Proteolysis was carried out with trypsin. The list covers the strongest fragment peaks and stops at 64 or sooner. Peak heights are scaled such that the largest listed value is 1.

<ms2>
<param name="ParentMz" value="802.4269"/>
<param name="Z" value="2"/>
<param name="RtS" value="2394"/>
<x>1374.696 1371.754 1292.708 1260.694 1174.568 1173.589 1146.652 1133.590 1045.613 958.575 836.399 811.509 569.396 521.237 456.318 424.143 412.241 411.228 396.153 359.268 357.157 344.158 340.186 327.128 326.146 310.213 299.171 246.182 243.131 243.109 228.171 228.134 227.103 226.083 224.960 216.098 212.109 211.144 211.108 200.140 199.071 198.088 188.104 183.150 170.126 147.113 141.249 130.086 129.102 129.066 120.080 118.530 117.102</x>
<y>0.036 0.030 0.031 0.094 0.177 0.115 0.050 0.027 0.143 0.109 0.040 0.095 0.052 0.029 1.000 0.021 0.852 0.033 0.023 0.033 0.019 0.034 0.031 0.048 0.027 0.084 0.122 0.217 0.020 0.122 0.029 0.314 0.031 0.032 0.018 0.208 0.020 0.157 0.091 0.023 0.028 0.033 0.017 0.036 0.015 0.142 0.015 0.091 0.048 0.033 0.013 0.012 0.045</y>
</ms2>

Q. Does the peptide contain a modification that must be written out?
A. No, there is none to report.

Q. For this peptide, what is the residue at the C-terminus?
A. Lysine, written K.

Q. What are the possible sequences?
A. TNQNTSFNQIPIVK - firm, 99%

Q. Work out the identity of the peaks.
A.
147.113  y1
246.182  y2
359.268  y3
456.318  y4
569.396  y5
811.509  y7
958.575  y8
1045.613  y9
1146.652  y10
1260.694  y11
216.098  b2
344.158  b3
129.102  y1-H2O
130.086  y1-NH3
228.171  y2-H2O
198.088  b2-H2O
199.071  b2-NH3
326.146  b3-H2O
327.128  b3-NH3
188.104  a2
183.150  internal IP-CO
211.144  internal IP
243.109  internal NQ
310.213  internal PIV
120.080  immonium F

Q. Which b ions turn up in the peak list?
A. b2 and b3.

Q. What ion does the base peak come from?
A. Assignment for m/z 456.318: y4, i.e. the last 4 residues (PIVK), charge 1+.

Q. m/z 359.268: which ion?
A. Identity of m/z 359.268: y3 - the last 3 residues (IVK), charge 1+.